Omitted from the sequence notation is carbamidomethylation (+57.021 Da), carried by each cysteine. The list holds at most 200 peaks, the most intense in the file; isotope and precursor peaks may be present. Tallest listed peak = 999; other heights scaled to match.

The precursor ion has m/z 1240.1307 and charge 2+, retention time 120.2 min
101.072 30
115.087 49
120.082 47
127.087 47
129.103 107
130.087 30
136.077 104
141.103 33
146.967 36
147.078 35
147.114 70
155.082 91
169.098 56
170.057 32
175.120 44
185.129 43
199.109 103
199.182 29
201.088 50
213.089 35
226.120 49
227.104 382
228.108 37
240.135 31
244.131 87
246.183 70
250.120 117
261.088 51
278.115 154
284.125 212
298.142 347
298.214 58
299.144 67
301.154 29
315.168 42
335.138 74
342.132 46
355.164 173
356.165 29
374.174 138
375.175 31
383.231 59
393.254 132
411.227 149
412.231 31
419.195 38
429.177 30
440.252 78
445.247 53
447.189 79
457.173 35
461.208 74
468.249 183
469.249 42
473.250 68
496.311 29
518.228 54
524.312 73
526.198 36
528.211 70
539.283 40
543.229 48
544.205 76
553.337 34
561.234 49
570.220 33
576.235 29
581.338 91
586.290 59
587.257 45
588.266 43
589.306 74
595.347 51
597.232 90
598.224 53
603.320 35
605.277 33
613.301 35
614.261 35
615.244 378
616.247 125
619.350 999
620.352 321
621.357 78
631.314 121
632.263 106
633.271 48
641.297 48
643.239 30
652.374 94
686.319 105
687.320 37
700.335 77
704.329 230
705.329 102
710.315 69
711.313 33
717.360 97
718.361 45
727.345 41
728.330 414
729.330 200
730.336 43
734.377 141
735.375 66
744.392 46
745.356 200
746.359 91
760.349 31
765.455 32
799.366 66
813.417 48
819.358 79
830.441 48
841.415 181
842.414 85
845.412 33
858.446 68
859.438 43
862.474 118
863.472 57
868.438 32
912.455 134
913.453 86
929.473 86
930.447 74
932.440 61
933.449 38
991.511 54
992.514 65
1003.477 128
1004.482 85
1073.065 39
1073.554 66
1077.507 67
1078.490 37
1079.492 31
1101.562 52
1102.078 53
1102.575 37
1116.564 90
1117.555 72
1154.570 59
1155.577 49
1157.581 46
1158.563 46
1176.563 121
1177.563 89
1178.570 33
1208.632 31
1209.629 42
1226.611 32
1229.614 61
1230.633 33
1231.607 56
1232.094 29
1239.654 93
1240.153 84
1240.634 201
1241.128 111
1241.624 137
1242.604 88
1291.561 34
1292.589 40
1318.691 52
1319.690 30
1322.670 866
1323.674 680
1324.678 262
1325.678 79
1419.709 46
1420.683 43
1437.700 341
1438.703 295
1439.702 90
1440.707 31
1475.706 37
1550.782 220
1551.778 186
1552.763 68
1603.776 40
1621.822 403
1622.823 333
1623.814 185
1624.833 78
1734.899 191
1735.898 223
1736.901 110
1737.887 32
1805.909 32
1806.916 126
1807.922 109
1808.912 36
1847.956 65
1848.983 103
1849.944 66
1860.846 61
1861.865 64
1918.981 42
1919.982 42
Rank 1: NYGPEALIAIDPAYEKDPEFVK (prob. 0.99)
PTMs: none
Bond coverage: 17 of 21
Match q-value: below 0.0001
Organism: Candida albicans
Neutral mass: 2478.247 Da
Annotated peaks:
120.08 → F immonium
127.09 → GP-CO internal
129.10 → y1-H2O
130.09 → y1-NH3
136.08 → Y immonium
141.10 → PA-CO internal
147.11 → y1
155.08 → GP internal
169.10 → PA internal
185.13 → AL internal
199.11 → PE-CO internal
201.09 → EA internal
213.09 → DP internal
227.10 → PE internal
228.11 → PE internal 13C
244.13 → KD internal
246.18 → y2
250.12 → a2
261.09 → b2-NH3
278.12 → b2
284.13 → GPE internal
298.14 → PEA internal
298.21 → ALI internal
299.14 → PEA internal 13C
335.14 → b3
342.13 → DPE internal
355.16 → GPEA internal
356.17 → PEF-H2O internal
374.17 → PEF internal
375.18 → PEF internal 13C
393.25 → y3
411.23 → PEAL internal
412.23 → PEAL internal 13C
447.19 → YGPE internal
461.21 → PAYE internal
524.31 → PEALI internal
543.23 → b5-H2O
544.21 → b5-NH3
561.23 → b5
589.31 → PAYEK internal
595.35 → PEALIA internal
614.26 → b6-H2O
615.24 → b6-NH3
616.25 → b6-NH3 13C
619.35 → y5
620.35 → y5 13C
621.36 → y5 13C2
632.26 → b6
633.27 → b6 13C
704.33 → PAYEKD internal
705.33 → PAYEKD internal 13C
717.36 → y6-NH3
718.36 → y6-NH3 13C
727.35 → b7-H2O
728.33 → b7-NH3
729.33 → b7-NH3 13C
730.34 → b7-NH3 13C2
734.38 → y6
735.38 → y6 13C
745.36 → b7
746.36 → b7 13C
830.44 → a8
841.42 → b8-NH3
842.41 → b8-NH3 13C
858.45 → b8
859.44 → y15-NH3²⁺
862.47 → y7
863.47 → y7 13C
912.46 → b9-NH3
913.45 → b9-NH3 13C
929.47 → b9
991.51 → y8
992.51 → y8 13C
1073.07 → y19²⁺
1101.56 → y20²⁺
1154.57 → y9
1155.58 → y9 13C
1157.58 → b11
1158.56 → b21-NH3²⁺
1231.61 → parent-NH3²⁺
1322.67 → y11
1323.67 → y11 13C
1324.68 → y11 13C2
1325.68 → y11 13C3
1419.71 → y12-H2O
1420.68 → y12-NH3
1437.70 → y12
1438.70 → y12 13C
1439.70 → y12 13C2
1440.71 → y12 13C3
1550.78 → y13
1551.78 → y13 13C
1621.82 → y14
1622.82 → y14 13C
1623.81 → y14 13C2
1734.90 → y15
1735.90 → y15 13C
1736.90 → y15 13C2

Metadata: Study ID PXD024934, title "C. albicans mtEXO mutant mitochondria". Sample origin: Candida albicans. Experimental condition: material: isolated mitochondria; extract: FASP trypsin digest. Protein cleavage by trypsin. MS/MS on LTQ Orbitrap Elite, fragmentation by HCD.